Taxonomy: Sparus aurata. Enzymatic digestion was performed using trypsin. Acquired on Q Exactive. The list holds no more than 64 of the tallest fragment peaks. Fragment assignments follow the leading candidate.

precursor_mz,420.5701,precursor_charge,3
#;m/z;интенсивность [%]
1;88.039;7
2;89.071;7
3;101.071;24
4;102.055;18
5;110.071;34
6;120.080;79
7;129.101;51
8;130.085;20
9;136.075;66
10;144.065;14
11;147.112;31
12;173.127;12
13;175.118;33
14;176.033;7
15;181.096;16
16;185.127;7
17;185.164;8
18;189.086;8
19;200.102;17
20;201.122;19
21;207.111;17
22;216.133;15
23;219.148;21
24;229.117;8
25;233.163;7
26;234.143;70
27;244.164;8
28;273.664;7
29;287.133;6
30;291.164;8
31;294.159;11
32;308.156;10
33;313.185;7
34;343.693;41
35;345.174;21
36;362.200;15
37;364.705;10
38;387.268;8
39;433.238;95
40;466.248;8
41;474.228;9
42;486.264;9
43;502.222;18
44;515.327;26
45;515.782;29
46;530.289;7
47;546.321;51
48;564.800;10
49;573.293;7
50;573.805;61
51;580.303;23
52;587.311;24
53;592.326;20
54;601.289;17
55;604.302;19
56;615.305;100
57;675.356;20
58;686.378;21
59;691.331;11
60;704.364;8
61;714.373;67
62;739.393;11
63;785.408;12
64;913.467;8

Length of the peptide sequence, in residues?
It has 11 residues.

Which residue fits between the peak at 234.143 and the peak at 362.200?
That is a gap of 128.057, so it matches glutamine (Q) (residue mass 128.059).

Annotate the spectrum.
147.11	y1
234.14	y2
362.20	y3
433.24	y4
546.32	y5
273.66	y5²⁺
530.29	y9²⁺
573.81	y10²⁺
201.12	b2
486.26	b4
615.31	b5
308.16	b5²⁺
714.37	b6
129.10	y1-H2O
130.09	y1-NH3
216.13	y2-H2O
345.17	y3-NH3
564.80	y10-H2O²⁺
173.13	a2
587.31	a5
686.38	a6
185.13	internal-IA
200.10	internal-AQ
229.12	internal-EV
287.13	internal-AQS
313.19	internal-IAQ
502.22	internal-SREE
101.07	immonium Q
102.06	immonium E

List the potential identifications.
{"LSREEVIAQSK": "secure"}

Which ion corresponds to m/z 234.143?
m/z 234.143: y2, the last 2 residues (SK), charge 1+.

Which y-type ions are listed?
y1, y2, y3, y4, y5, y9 and y10.

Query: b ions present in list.
b2, b4, b5 and b6.